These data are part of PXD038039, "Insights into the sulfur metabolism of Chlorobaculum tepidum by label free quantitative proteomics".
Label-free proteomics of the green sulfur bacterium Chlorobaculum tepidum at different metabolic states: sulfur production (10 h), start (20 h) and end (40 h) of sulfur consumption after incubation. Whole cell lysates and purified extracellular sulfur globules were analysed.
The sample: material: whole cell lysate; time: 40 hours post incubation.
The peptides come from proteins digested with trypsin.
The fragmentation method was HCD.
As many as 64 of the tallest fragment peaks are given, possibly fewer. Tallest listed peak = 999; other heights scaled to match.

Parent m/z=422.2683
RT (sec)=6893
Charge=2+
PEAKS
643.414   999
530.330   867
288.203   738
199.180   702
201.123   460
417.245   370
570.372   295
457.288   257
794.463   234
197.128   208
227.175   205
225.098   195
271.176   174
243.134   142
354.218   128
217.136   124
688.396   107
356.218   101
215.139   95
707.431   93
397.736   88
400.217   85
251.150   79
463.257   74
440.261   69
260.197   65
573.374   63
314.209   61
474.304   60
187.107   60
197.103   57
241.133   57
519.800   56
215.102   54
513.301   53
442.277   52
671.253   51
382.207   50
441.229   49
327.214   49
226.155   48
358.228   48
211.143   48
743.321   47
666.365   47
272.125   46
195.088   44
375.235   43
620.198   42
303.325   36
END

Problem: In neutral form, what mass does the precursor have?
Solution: Computed: 842.522 Da. Method: (m/z − 1.00728) × 2.

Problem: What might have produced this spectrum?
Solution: SLIIEIR (0.98)

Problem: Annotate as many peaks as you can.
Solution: {"y5": 643.41, "y4": 530.33, "y2": 288.20, "b2": 201.12, "y3": 417.25, "y2-NH3": 271.18, "int(IE)": 243.13, "int(IIE)": 356.22, "int(IE-CO)": 215.14, "y3-NH3": 400.22, "b3": 314.21, "y4-NH3": 513.30}
Likely co-fragmented peptide: LILMSHLGRPK, 3+, precursor 422.26. Ions: b2 227.18, y4 457.29, y5 570.37, y6 707.43, y7 794.46